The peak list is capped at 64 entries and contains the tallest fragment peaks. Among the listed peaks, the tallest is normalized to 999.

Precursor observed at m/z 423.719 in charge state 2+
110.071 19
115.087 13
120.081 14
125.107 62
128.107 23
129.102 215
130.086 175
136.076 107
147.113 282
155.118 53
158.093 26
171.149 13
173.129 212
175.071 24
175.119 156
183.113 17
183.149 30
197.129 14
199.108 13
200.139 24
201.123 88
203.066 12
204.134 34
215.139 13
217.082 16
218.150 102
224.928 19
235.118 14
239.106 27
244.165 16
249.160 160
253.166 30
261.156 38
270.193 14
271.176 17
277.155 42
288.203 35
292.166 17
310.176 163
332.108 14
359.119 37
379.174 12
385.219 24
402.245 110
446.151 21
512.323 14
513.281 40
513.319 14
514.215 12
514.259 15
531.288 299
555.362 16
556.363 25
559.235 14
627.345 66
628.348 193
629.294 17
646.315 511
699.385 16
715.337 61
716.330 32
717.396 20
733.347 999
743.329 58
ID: LSDENLR
Estimated probability: 99%
Other possibilities: none found
Modified residues: none | Elemental formula: C34H59N11O14 | Monoisotopic mass: 845.4243 Da | Bonds covered: 6 of 6 | Neutral mass: 845.423 Da | Order taken from the database: none
Peaks accounted for: y1-NH3 158.093, a2 173.129, SD-CO internal 175.071, y1 175.119, b2-H2O 183.113, b2 201.123, SD internal 203.066, y2-H2O 270.193, y2-NH3 271.176, y2 288.203, SDE internal 332.108, DEN internal 359.119, y3-NH3 385.219, y3 402.245, SDEN internal 446.151, y4-H2O 513.281, y4-NH3 514.259, y4 531.288, b5 559.235, y5-NH3 629.294, y5 646.315, y6-H2O 715.337, y6 733.347

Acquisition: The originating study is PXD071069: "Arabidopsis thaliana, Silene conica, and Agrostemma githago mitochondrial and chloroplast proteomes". Sample details: organism: Arabidopsis thaliana; strain: Col-0; material: purified chloroplasts from rosette leaves; time: about 9 weeks after sowing; medium: potting mix, short day (10 h light); extract: PreOmics iST lysis, S-trap tryptic digest. enzyme=trypsin. Which instrument and fragmentation? Q Exactive HF and HCD.